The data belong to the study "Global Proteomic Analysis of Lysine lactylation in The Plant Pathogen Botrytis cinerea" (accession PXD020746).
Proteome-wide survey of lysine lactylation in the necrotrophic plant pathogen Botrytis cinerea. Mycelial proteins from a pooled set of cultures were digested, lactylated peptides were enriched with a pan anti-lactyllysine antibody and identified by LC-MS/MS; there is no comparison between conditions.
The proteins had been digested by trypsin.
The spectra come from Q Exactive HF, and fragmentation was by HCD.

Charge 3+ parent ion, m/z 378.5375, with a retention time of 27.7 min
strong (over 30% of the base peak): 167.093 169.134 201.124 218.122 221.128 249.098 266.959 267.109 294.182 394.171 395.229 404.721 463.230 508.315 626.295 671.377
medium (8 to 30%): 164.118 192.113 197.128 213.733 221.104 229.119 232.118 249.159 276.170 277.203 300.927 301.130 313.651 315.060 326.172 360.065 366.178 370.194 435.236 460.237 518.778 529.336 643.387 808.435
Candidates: {"PVEHYLTFK": 0.99}
Formula: C55H80N12O14
Calculated monoisotopic mass: 1132.5917 Da
Error: -0.9 ppm
Explained intensity: 67%
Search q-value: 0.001
Order not shown by the fragments: F8-K9
Marked peaks:
a2 169.13
b2 197.13
internal VE-CO 201.12
internal VE 229.12
b4(2+) 232.12
internal EH-H2O 249.10
internal EH 267.11
y2-H2O 276.17
y2 294.18
internal HY 301.13
b5(2+) 313.65
b3 326.17
internal VEH 366.18
b6(2+) 370.19
y3 395.23
y6(2+) 404.72
a4 435.24
y7-H2O(2+) 460.24
b4 463.23
y4 508.32
y8(2+) 518.78
b5 626.30
y5 671.38
y6 808.44